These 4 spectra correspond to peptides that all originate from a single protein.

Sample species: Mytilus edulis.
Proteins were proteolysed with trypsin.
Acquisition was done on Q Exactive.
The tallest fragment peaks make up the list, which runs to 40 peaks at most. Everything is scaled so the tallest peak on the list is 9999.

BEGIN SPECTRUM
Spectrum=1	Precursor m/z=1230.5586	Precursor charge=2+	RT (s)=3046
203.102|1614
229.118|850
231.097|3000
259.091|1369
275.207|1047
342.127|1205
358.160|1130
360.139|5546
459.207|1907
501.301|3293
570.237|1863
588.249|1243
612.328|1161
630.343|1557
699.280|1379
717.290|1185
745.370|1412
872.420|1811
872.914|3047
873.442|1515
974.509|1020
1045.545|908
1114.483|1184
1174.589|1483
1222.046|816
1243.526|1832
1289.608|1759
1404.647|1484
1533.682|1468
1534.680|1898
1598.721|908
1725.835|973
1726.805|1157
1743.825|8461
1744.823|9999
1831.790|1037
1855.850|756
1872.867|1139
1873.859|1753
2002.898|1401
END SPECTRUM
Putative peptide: TEEVEEPIEDDEATKDEPEKK
Estimated probability: 99%
Peak assignments:
m/z 203.102: a2
m/z 229.118: internal EV
m/z 231.097: b2
m/z 259.091: internal EE
m/z 275.207: y2
m/z 342.127: b3-H2O
m/z 358.160: internal EEV
m/z 360.139: b3
m/z 459.207: b4
m/z 501.301: y4
m/z 570.237: b5-H2O
m/z 588.249: b5
m/z 612.328: y5-H2O
m/z 630.343: y5
m/z 699.280: b6-H2O
m/z 717.290: b6
m/z 745.370: y6
m/z 872.420: y15²⁺
m/z 872.914: y15²⁺ iso1
m/z 974.509: y8
m/z 1045.545: y9
m/z 1174.589: y10
m/z 1222.046: precursor-NH3²⁺
m/z 1289.608: y11
m/z 1404.647: y12
m/z 1533.682: y13
m/z 1534.680: y13 iso1
m/z 1726.805: y15-NH3
m/z 1743.825: y15
m/z 1744.823: y15 iso1
m/z 1855.850: y16-NH3
m/z 1872.867: y16
m/z 1873.859: y16 iso1

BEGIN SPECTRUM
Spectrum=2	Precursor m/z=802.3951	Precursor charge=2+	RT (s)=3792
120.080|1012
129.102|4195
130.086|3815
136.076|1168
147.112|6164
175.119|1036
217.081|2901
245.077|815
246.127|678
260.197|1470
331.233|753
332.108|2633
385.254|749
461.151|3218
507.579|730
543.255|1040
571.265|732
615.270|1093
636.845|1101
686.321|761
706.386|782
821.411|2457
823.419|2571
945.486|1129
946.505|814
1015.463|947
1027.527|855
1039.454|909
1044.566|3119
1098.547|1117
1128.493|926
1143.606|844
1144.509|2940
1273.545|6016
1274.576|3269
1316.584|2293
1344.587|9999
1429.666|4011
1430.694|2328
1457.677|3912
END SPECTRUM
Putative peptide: TDDEVVAREEEAIK
Estimated probability: 99%
Peak assignments:
m/z 129.102: y1-H2O
m/z 130.086: y1-NH3
m/z 147.112: y1
m/z 217.081: b2
m/z 245.077: internal DE
m/z 260.197: y2
m/z 331.233: y3
m/z 332.108: b3
m/z 461.151: b4
m/z 636.845: y11²⁺
m/z 1015.463: b9
m/z 1044.566: y9
m/z 1144.509: b10
m/z 1273.545: b11
m/z 1344.587: b12
m/z 1457.677: b13

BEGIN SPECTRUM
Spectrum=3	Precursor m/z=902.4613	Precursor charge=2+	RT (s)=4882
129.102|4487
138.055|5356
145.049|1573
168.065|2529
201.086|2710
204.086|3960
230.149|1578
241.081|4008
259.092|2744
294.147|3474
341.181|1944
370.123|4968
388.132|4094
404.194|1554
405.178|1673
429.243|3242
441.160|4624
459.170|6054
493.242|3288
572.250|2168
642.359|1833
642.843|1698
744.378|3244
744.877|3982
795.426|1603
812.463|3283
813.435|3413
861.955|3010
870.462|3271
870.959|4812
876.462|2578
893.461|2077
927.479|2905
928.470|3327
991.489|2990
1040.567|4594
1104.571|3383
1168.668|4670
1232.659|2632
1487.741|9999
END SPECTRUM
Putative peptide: EEEAIKLDGLNVAQM[Oxidation]K
Estimated probability: 99%
Peak assignments:
m/z 129.102: y1-H2O
m/z 201.086: internal EA
m/z 230.149: y2-CH4SO
m/z 241.081: b2-H2O
m/z 259.092: b2
m/z 294.147: y2
m/z 370.123: b3-H2O
m/z 388.132: b3
m/z 404.194: y3-H2O
m/z 405.178: y3-NH3
m/z 429.243: y4-CH4SO
m/z 441.160: b4-H2O
m/z 459.170: b4
m/z 493.242: y4
m/z 572.250: b5
m/z 642.359: y6-CH4SO
m/z 795.426: b7-H2O
m/z 812.463: y8-CH4SO
m/z 813.435: b7
m/z 870.462: precursor-CH4SO²⁺
m/z 870.959: precursor-CH4SO²⁺ iso1
m/z 876.462: y8
m/z 893.461: precursor-H2O²⁺
m/z 928.470: b8
m/z 991.489: y9
m/z 1040.567: y10-CH4SO
m/z 1104.571: y10
m/z 1168.668: y11-CH4SO
m/z 1232.659: y11

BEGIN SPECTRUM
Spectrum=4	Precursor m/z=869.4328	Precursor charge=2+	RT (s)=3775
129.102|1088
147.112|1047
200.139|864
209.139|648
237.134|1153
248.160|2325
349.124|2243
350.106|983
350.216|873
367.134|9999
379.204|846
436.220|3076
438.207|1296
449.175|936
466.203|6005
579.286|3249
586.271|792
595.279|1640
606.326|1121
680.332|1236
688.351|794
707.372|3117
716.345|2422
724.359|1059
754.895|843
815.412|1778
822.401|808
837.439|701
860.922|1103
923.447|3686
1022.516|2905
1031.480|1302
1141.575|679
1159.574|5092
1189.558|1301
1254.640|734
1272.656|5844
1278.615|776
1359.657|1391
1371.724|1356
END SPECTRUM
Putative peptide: DNHVLHVTDTGIGMTK
Estimated probability: 99%
Peak assignments:
m/z 129.102: y1-H2O
m/z 147.112: y1
m/z 209.139: internal HV-CO
m/z 237.134: internal HV
m/z 248.160: y2
m/z 349.124: b3-H2O
m/z 350.106: b3-NH3
m/z 350.216: internal HVL
m/z 367.134: b3
m/z 379.204: y3
m/z 436.220: y4
m/z 438.207: a4
m/z 449.175: b4-NH3
m/z 466.203: b4
m/z 579.286: b5
m/z 586.271: b11-H2O²⁺
m/z 595.279: b11²⁺
m/z 606.326: y6
m/z 680.332: b13²⁺
m/z 688.351: a6
m/z 707.372: y7
m/z 716.345: b6
m/z 754.895: y14²⁺
m/z 815.412: b7
m/z 822.401: y8
m/z 860.922: precursor-NH3²⁺
m/z 923.447: y9
m/z 1022.516: y10
m/z 1031.480: b9
m/z 1159.574: y11
m/z 1189.558: b11
m/z 1254.640: y12-H2O
m/z 1272.656: y12
m/z 1359.657: b13
m/z 1371.724: y13

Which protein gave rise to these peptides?
HSP90B (MEDL_30204, A0A8S3S5L7).

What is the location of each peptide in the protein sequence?
TDDEVVAREEEAIK (46-59), EEEAIKLDGLNVAQMK (54-69), DNHVLHVTDTGIGMTK (143-158), TEEVEEPIEDDEATKDEPEKK (287-307).

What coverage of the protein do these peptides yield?
Coverage 20% (61/312 residues).